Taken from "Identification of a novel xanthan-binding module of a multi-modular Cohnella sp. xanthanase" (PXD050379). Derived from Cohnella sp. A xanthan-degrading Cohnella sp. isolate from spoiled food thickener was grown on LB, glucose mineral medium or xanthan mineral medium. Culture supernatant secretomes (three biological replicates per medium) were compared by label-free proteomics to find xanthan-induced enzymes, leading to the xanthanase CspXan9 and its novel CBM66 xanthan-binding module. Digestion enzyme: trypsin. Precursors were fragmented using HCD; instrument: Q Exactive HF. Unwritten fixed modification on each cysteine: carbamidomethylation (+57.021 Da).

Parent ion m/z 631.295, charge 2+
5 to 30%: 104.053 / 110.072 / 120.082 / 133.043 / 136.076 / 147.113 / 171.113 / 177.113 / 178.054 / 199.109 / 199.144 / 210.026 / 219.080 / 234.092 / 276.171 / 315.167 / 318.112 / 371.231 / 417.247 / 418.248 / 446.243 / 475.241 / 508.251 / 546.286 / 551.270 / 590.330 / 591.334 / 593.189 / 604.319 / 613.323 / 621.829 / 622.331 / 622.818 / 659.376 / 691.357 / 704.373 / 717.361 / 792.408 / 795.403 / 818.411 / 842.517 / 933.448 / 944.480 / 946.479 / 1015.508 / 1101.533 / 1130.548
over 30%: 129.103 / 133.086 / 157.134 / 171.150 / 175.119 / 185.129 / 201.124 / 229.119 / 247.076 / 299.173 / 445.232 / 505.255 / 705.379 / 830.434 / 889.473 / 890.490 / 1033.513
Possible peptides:
1) MDANGNLERIE (prob. 0.90)
Mods: none
Calculated monoisotopic mass: 1260.5769 Da
Share of listed intensity explained: 15%
Backbone bonds with an ion: 7 of 10
Observed mass: 1260.575 Da
Residues whose order the peaks leave open: G5-N6, R9-E11
Annotation: 247.08 (b2); 830.43 (y7); 104.05 (imm. M); 1015.51 (y9); 944.48 (y8); 546.29 (y4); 659.38 (y5); 1130.55 (y10); 417.25 (y3); 318.11 (b3); 219.08 (a2)